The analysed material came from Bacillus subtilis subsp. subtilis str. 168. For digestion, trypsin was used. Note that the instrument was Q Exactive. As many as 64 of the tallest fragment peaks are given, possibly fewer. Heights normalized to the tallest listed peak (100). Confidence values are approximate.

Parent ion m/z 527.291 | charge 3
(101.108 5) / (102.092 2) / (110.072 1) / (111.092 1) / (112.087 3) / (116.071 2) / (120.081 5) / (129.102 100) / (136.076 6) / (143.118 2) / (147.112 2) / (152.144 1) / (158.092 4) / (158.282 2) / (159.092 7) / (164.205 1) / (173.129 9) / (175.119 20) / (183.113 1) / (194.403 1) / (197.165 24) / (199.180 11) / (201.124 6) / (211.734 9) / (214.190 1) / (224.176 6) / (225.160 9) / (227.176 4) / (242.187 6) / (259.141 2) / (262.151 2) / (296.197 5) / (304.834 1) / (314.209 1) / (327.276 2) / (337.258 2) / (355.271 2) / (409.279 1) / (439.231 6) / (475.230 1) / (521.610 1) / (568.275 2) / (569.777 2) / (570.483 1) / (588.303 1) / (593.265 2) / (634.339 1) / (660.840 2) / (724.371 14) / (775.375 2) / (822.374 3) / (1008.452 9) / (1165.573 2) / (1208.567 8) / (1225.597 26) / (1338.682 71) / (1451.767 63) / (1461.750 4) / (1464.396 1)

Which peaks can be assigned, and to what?
y1 +R 175.119
y3 +YT 439.231
y4 +E 568.275
y5 +R 724.371
y9 1225.597
y10 +I 1338.682
y11 +L 1451.767
b2 +KL 242.187
b3 +I 355.271
y1-NH3 158.092
y2-NH3 259.141
y6-NH3 822.374
y7-NH3 1008.452
y9-NH3 1208.567
y10-H2O++ 660.840
b2-H2O 224.176
b2-NH3 225.160
b3-H2O 337.258
a1 101.108
a2 214.190
a3 327.276
internal-IS-CO 173.129
internal-IS-H2O 183.113
internal-LI-CO 199.180
internal-IS 201.124
internal-LI 227.176
internal-LIS-H2O 296.197
internal-LIS 314.209
imm. R-NH3 112.087
imm. Y 136.076
imm. W 159.092

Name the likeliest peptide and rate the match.
KLISIWDREYTR 0.99